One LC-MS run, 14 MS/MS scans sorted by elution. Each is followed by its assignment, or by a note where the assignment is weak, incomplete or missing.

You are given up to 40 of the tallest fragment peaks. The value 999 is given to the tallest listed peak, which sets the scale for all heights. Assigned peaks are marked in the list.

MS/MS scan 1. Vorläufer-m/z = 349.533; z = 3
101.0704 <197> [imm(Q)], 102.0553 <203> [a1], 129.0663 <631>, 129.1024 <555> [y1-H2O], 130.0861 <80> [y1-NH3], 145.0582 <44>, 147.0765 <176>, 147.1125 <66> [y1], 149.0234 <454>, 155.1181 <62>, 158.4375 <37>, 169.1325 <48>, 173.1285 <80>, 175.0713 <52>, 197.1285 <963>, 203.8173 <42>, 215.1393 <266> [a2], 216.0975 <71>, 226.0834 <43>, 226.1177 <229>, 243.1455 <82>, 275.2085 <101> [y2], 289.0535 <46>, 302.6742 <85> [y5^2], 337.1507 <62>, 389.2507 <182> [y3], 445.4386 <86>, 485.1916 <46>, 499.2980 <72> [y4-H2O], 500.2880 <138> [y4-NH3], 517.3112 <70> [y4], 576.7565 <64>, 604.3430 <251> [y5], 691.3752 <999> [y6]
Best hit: EIISSQNKK (near certain)

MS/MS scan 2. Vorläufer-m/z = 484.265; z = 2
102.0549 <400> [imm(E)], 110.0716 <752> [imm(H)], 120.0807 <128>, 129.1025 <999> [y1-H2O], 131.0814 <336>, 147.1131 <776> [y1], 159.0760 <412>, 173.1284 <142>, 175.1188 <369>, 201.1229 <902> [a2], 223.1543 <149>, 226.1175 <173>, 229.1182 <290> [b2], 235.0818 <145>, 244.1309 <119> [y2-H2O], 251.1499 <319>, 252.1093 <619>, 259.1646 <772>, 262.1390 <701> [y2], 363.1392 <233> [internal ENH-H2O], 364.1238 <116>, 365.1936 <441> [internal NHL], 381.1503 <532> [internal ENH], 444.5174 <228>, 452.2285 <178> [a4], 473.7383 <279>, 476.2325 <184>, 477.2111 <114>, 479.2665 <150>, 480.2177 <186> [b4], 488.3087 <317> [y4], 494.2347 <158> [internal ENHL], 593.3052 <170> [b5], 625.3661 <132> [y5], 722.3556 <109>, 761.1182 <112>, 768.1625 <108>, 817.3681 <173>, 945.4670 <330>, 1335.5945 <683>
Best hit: VENHLIDK (near certain)

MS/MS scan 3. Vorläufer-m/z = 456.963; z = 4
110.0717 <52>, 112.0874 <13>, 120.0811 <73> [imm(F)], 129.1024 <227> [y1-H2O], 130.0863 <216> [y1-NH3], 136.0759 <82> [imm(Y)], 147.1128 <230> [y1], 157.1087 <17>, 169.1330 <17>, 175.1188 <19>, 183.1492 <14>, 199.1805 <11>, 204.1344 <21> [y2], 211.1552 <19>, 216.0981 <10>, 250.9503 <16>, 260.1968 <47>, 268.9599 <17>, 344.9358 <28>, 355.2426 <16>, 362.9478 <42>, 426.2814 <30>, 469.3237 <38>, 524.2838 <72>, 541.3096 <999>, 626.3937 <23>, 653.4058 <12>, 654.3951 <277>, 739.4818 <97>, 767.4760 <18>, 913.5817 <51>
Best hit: TTKESFYFDGKDDSGK (toss-up)
Looks chimeric with: RVVADIIK (2+), giving y2 260.1968, b3 355.2426, b4 426.2814, b5 541.3096, b6 654.3951, b7 767.4760

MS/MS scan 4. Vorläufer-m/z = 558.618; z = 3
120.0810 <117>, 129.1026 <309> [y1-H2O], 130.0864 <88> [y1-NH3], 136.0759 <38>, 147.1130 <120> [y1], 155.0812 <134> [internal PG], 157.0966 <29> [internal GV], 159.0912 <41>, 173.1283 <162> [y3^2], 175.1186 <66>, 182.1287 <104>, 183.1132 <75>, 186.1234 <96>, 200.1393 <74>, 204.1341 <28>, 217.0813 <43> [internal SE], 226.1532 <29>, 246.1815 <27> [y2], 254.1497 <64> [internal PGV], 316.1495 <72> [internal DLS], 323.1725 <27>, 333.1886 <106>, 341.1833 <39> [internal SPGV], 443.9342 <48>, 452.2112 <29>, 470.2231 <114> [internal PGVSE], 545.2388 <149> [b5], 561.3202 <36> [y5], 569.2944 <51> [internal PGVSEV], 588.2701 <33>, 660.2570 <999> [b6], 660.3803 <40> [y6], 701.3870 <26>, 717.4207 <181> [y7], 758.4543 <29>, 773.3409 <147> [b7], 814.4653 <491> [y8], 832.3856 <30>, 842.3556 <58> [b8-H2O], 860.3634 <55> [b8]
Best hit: RSEGDDLSPGVSEVVK (near certain)

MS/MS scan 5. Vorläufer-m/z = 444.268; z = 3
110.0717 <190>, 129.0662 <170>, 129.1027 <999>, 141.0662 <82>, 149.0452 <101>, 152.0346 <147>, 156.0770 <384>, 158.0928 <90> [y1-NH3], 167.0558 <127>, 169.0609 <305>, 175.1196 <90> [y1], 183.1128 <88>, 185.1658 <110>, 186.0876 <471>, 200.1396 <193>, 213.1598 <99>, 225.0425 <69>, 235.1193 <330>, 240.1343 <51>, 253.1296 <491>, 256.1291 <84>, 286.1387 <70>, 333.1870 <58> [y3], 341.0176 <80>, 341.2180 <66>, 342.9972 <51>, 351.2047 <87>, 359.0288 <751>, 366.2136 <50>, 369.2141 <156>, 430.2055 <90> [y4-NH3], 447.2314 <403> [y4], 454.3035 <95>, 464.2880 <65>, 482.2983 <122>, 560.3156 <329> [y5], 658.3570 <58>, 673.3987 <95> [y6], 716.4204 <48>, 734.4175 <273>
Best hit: VKPSVFIINTGR (very likely)

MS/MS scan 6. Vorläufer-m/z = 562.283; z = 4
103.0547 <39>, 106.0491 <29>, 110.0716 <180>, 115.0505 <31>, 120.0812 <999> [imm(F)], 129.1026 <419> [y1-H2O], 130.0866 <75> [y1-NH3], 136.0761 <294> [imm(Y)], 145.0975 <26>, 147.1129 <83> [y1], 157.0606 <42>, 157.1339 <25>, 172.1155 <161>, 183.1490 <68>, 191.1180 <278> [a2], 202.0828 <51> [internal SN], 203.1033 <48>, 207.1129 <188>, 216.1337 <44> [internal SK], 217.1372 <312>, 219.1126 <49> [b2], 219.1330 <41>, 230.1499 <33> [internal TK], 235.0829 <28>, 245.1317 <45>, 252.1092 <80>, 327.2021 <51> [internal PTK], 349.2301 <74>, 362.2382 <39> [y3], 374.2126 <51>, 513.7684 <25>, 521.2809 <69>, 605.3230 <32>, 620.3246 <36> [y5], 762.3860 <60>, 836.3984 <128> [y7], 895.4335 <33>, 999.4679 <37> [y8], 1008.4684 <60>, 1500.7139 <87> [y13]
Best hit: AFSNPTKPIGSFYSEEESKK (very likely)

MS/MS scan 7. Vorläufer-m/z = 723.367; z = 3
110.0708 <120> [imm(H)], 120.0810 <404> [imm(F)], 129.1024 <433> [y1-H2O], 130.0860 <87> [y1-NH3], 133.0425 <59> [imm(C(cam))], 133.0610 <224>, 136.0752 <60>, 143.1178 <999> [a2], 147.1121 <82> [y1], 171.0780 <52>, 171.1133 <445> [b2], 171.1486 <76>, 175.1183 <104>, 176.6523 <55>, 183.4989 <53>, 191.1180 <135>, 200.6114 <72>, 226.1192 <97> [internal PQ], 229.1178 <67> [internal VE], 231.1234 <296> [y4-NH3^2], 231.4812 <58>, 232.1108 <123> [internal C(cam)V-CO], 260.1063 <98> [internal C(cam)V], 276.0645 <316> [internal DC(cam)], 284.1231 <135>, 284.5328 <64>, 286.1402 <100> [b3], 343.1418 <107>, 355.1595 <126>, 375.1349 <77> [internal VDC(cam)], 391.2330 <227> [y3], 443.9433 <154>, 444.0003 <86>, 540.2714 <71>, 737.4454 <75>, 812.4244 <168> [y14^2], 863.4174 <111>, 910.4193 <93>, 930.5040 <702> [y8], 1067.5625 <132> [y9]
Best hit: AVDC(cam)VVEEAKHPQVQSPFK (very likely)

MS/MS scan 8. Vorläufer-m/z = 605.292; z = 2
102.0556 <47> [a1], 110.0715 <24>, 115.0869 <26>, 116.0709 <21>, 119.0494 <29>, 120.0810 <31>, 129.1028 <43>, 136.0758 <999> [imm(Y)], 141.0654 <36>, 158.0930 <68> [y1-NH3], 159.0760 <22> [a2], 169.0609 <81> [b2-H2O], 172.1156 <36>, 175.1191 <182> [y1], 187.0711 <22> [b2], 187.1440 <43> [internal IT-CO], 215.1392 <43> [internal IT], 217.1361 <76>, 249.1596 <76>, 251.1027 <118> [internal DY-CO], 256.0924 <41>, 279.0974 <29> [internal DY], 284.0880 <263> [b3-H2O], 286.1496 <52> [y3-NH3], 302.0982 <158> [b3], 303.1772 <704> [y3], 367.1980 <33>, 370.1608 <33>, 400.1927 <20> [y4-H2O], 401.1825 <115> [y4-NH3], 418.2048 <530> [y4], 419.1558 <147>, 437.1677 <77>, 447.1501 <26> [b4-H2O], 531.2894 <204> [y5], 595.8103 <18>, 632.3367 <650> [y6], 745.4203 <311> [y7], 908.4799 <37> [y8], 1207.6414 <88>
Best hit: EGDYITLDGAR (near certain)

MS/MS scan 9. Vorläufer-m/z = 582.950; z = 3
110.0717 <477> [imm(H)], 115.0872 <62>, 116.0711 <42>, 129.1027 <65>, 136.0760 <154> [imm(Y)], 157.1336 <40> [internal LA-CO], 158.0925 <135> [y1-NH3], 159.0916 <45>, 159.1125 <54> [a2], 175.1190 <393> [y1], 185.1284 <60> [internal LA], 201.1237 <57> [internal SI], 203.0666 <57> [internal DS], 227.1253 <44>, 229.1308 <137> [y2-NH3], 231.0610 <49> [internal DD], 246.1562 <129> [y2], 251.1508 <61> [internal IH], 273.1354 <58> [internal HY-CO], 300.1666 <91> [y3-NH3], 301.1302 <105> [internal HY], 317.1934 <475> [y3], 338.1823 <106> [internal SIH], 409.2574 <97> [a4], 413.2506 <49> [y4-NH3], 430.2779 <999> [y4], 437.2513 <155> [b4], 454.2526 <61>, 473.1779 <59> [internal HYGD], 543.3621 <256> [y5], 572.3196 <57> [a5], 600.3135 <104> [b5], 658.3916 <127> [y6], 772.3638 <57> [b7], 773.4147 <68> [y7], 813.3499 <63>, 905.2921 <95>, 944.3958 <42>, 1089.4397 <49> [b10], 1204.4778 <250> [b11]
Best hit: VSIHYGDSDDDILAAR (near certain)

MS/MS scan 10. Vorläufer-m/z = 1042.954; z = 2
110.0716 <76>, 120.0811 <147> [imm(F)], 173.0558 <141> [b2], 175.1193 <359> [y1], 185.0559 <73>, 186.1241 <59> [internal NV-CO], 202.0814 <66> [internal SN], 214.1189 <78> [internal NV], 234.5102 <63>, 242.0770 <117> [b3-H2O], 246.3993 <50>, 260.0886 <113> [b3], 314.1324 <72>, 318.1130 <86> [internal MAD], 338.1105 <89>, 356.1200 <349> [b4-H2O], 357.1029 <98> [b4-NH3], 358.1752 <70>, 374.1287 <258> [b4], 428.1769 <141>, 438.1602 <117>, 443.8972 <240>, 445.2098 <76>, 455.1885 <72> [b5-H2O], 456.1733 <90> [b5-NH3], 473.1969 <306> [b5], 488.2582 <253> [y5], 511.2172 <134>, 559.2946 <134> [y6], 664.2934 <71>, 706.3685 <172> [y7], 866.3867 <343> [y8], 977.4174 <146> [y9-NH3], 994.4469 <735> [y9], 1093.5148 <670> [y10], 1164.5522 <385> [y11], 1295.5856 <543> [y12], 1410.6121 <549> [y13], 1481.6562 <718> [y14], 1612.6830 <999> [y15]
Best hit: DGSNVMADMAVQC(cam)FAGNAAR (near certain)

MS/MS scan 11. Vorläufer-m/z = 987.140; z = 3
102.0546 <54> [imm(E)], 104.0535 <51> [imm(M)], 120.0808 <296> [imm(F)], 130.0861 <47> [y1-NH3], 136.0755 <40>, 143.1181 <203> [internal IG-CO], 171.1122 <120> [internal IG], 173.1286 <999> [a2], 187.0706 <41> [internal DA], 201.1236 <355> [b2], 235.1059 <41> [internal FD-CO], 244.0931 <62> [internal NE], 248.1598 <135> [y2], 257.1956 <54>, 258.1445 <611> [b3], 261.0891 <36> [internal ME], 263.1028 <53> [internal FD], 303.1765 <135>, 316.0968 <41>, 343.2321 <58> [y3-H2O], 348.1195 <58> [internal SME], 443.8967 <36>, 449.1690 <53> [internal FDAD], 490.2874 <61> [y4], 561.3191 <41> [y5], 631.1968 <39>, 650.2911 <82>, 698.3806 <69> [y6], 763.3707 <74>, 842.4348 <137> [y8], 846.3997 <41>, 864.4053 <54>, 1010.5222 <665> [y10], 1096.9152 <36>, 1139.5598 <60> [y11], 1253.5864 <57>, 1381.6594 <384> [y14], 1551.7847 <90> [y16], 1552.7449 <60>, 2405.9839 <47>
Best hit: SIGLFDADSMELEGLGANEPAGSHAEITK (very likely)

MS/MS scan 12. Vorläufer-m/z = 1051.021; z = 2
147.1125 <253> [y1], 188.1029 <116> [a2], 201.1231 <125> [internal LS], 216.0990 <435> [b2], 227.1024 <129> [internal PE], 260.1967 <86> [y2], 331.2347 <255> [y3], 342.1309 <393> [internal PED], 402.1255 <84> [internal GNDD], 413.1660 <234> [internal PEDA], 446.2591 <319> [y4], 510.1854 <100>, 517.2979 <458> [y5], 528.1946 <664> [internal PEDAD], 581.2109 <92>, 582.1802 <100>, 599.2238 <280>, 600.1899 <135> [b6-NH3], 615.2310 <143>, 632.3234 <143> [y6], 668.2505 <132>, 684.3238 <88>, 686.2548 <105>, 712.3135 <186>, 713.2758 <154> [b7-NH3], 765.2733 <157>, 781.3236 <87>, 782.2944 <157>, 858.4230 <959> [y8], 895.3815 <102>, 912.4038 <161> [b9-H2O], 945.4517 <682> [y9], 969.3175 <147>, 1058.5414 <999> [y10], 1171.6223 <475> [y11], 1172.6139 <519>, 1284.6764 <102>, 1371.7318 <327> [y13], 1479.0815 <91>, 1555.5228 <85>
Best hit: NTGNDDLSIILSPEDADALK (near certain)

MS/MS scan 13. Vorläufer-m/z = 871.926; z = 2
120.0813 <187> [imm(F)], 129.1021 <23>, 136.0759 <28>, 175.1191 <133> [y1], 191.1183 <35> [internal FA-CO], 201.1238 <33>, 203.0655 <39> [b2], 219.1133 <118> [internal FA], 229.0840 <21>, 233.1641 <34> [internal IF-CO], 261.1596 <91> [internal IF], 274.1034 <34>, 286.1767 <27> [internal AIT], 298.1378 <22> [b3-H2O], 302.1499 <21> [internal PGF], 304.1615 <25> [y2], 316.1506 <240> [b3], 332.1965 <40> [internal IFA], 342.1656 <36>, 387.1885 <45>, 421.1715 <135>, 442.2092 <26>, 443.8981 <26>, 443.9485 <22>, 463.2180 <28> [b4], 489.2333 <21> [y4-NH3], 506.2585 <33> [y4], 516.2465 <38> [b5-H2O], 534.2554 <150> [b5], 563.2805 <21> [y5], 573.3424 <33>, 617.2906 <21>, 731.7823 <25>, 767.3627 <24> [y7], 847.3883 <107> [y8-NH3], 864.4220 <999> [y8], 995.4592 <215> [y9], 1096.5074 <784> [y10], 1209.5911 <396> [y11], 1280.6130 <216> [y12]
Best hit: SDIFAITMPGFGTTER (near certain)

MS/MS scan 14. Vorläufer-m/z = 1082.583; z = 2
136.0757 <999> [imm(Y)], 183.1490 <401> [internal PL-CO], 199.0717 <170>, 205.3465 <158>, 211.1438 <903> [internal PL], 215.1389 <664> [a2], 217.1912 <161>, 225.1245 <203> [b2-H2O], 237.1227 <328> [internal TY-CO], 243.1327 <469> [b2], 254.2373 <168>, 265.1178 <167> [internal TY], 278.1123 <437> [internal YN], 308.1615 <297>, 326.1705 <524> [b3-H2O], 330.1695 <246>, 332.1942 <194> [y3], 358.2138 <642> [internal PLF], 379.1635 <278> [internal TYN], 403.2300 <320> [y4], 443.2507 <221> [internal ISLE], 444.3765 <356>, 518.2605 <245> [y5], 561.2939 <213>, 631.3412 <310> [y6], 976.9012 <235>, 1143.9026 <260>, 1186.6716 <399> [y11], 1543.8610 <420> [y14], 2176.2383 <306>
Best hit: ELTYNPLFISLEIIDANAK (very likely)

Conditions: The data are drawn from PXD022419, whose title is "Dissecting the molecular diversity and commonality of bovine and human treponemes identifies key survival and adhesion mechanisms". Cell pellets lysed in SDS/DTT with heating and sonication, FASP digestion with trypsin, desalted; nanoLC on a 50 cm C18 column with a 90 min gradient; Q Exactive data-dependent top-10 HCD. Sample conditions: material: cell pellet. Proteolysis: trypsin. The experiment used Q Exactive as its mass spectrometer.